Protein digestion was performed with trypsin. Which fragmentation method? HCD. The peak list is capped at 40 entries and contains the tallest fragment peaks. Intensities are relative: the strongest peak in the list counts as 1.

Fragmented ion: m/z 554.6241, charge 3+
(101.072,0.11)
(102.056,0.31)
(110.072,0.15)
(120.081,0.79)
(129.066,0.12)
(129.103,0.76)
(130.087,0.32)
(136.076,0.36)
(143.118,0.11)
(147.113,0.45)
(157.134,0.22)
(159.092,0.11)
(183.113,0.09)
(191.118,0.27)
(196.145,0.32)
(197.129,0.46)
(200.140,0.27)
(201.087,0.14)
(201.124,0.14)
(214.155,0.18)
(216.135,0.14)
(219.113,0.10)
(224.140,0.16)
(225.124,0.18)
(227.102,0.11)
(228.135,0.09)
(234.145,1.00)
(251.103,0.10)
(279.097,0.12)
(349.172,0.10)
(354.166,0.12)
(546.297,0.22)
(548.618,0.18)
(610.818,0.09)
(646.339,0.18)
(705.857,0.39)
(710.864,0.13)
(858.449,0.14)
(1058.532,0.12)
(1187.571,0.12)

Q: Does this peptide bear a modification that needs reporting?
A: None to report.

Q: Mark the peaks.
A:
234.145 → y2
129.103 → y1-H2O
147.113 → y1
705.857 → b12-H2O++
130.087 → y1-NH3
102.056 → imm. E
546.297 → y9++
214.155 → a2
646.339 → y11++
225.124 → b2-NH3
548.618 → precursor-H2O+++
224.140 → b2-H2O
216.135 → y2-H2O
201.087 → internal-EA
710.864 → y12++
354.166 → b3-NH3
159.092 → imm. W
101.072 → a1
349.172 → y3
610.818 → y10++

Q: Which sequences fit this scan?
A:
- QLEAESWSRIIDSK, confident, 99%

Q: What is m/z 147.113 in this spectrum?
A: The ion observed at m/z 147.113 is y1. It represents the last residue (K), charge 1+.

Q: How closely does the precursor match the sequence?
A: m/z (calc) = 554.6213; error = +5.1 ppm.

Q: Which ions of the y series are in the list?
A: y1, y2, y3, y9, y10, y11 and y12.

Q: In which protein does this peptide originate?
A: A-kinase anchor protein 13 (AKAP13, Q12802), residues 1970 to 1983.